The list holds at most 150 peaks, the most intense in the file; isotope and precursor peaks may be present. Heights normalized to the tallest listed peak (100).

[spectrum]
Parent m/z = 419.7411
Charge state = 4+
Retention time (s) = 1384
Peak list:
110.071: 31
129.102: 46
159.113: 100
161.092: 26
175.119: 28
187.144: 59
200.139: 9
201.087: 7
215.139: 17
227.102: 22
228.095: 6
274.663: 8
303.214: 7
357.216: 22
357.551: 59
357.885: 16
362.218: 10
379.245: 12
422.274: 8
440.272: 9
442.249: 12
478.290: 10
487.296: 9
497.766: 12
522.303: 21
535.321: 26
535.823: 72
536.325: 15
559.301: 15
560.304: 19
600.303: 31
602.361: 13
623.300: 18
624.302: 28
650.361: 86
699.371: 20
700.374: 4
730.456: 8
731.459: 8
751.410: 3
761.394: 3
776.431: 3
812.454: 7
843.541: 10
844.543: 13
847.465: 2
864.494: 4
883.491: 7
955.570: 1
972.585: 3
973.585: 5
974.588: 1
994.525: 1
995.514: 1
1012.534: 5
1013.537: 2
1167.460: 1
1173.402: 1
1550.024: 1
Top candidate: KLHVSVEALVC(+57.02)HRK (99%)
Modifications: carbamidomethylation on C11; Chemical formula: C73H126N24O19S; Calculated mass: 1674.9352 Da; Error: +0.1 ppm; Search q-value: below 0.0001; Protein: Sorting nexin-2 (SNX2, O60749); Position in protein: 322-335; Order not shown by the fragments: K1-H3, V4-V6, R13-K14
Peak annotations: immonium H at 110.07, y1-H2O at 129.10, b5-NH3(2+) at 274.66, y2 at 303.21, b3-NH3 at 362.22, b3 at 379.25, y3 at 440.27, y7(2+) at 442.25, y8-H2O(2+) at 497.77, y4 at 600.30, y5 at 699.37, y5 M+1 at 700.37, b7-NH3 at 776.43, y6 at 812.45, b8-NH3 at 847.47, b8 at 864.49, y7 at 883.49, y8-H2O at 994.53, y8-NH3 at 995.51, y8 at 1012.53, y8 M+1 at 1013.54

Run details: The sample was taken from Homo sapiens. The enzyme used for digestion was trypsin. Precursor fragmentation: HCD.